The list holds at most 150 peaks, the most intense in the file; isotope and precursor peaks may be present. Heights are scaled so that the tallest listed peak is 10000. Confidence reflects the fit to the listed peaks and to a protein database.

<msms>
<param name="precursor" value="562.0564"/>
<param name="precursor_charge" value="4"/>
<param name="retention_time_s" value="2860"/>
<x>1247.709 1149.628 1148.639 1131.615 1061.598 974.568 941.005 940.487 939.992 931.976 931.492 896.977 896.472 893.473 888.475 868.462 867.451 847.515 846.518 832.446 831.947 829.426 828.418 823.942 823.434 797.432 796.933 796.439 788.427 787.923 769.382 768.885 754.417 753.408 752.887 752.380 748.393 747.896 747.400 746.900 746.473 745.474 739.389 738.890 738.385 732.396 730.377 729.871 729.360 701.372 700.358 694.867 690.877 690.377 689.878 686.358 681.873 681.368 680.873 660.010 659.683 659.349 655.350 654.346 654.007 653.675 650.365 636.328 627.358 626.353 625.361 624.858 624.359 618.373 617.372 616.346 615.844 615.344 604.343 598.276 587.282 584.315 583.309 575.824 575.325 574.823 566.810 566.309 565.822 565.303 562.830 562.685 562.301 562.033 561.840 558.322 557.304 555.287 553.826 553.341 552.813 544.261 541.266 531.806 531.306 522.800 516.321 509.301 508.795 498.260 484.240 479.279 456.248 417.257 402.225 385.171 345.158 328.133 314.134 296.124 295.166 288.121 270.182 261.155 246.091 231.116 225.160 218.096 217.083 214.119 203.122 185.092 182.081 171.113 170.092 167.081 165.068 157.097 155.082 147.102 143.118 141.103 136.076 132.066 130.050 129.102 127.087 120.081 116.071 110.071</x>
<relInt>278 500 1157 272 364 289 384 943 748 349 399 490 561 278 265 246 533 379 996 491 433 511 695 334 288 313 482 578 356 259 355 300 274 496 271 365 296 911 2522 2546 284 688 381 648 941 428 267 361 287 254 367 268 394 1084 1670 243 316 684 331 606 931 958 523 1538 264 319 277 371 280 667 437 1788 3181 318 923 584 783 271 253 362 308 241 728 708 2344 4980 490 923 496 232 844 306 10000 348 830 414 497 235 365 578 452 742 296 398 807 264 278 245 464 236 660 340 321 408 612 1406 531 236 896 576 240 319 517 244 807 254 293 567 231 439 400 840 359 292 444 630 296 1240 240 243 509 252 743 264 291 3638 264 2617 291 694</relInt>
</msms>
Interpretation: VGLPSEAVNMVSSQTKTVRKN (0.99)
PTMs: none | Mass error: +3.1 ppm | Share of listed intensity explained: 65% | Bond coverage: 18 of 20 | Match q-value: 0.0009 | Protein: Overexpressed in colon carcinoma 1 protein (OCC1, Q8TAD7) | Position in protein: 43-63 | Organism: Homo sapiens | Neutral mass: 2244.196 Da | Residues whose order the peaks leave open: V1-G2, K20-N21
Assigned peaks:
y2: 261.155
y3: 417.257
y4: 516.321
y5: 617.372
y6: 745.474
y7: 846.518
y8: 974.568
y9: 1061.598
y9 2+: 531.306
y10: 1148.639
y10 2+: 574.823
y11: 1247.709
y11 2+: 624.359
y12 2+: 689.878
y13 2+: 746.900
y13 3+: 498.260
y14 2+: 796.439
y15 2+: 831.947
y16 2+: 896.472
y17 2+: 939.992
y18 3+: 659.349
b2: 157.097
b3: 270.182
b6: 583.309
b7: 654.346
b8: 753.408
b9: 867.451
y8-NH3 2+: 479.279
y9-NH3 2+: 522.800
y10-NH3: 1131.615
y10-H2O 2+: 565.822
y10-NH3 2+: 566.309
y11-H2O 2+: 615.344
y11-NH3 2+: 615.844
y12-H2O 2+: 680.873
y12-NH3 2+: 681.368
y13-NH3 2+: 738.385
y14-NH3 2+: 787.923
y15-NH3 2+: 823.434
b6-H2O: 565.303
b7-H2O: 636.328
a2: 129.102
a7: 626.353
int(GL-CO): 143.118
int(PS-H2O): 167.081
int(GL): 171.113
int(PS): 185.092
int(MV-CO): 203.122
int(VN): 214.119
int(SE): 217.083
int(NM-CO): 218.096
int(MV): 231.116
int(NM): 246.091
int(SEA): 288.121
int(PSE-H2O): 296.124
int(PSE): 314.134
int(VNM): 345.158
int(PSEA): 385.171
int(PSEAV): 484.240
y9 2+ isotope: 531.806
y10-NH3 2+ isotope: 566.810
y10 2+ isotope: 575.325
y10 2+ 2nd isotope: 575.824
b6 isotope: 584.315
y11-NH3 2+ isotope: 616.346
y5 isotope: 618.373
y11 2+ isotope: 624.858
y11 2+ 2nd isotope: 625.361
a7 isotope: 627.358
b7 isotope: 655.350
y18 3+ isotope: 659.683
y12-NH3 2+ isotope: 681.873
y12 2+ isotope: 690.377
y12 2+ 2nd isotope: 690.877
y13-NH3 2+ isotope: 738.890
y13-NH3 2+ 2nd isotope: 739.389
y6 isotope: 746.473
y13 2+ isotope: 747.400
y13 2+ 2nd isotope: 747.896
y13 2+ 3rd isotope: 748.393
b8 isotope: 754.417
y14-NH3 2+ isotope: 788.427
y15-NH3 2+ isotope: 823.942
y15 2+ isotope: 832.446
y7 isotope: 847.515
b9 isotope: 868.462
y16 2+ isotope: 896.977
y17 2+ isotope: 940.487

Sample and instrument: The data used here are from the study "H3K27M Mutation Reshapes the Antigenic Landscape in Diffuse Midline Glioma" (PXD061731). Sample origin: Homo sapiens. Recorded for this sample: strain: BT245; material: cells; genotype: H3K27M knockout (mutant H3F3A allele disrupted); health: diffuse midline glioma, H3K27-altered; treatment: untreated; medium: tumour stem medium; extract: HLA class I immunoprecipitation (W6/32). Peptides analyzed as is, no protease digest. Acquisition: HCD on Orbitrap Exploris 480.